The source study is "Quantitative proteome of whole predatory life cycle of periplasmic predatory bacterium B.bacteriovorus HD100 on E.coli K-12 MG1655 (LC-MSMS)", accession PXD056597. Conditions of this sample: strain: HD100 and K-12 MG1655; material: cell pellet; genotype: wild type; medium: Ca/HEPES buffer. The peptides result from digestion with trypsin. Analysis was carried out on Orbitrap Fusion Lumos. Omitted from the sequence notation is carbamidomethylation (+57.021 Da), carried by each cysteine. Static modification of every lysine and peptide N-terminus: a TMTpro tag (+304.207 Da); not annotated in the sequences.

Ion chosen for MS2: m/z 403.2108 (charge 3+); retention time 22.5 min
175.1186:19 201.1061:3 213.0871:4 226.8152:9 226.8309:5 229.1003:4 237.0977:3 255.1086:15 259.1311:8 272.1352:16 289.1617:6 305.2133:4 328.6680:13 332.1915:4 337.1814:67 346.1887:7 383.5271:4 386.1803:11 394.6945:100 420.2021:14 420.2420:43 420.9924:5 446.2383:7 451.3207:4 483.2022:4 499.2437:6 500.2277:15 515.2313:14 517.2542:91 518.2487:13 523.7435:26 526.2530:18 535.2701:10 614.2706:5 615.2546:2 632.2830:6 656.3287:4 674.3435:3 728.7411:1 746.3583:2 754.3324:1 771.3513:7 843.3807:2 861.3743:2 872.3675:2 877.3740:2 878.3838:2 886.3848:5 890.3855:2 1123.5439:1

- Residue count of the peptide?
  Peptide length = 7 residues.

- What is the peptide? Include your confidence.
  DDRPMNR, 99%

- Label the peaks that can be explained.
  175.12 is y1; 289.16 is y2; 420.20 is y3; 517.25 is y4; 259.13 is y4(2+); 337.18 is y5(2+); 394.69 is y6(2+); 420.24 is b1; 535.27 is b2; 346.19 is b3(2+); 272.14 is y2-NH3; 499.24 is y4-H2O; 500.23 is y4-NH3; 656.33 is y5-NH3; 328.67 is y5-NH3(2+); 771.35 is y6-NH3; 386.18 is y6-NH3(2+); 674.34 is b3-NH3; 201.11 is internal PM-CO; 229.10 is internal PM; 305.21 is intact tag

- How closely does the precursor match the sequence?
  Calc. m/z 403.2106, error +0.5 ppm.

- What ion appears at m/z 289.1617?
  The signal at m/z 289.1617 is annotated y2: the last 2 residues (NR), charge 1+.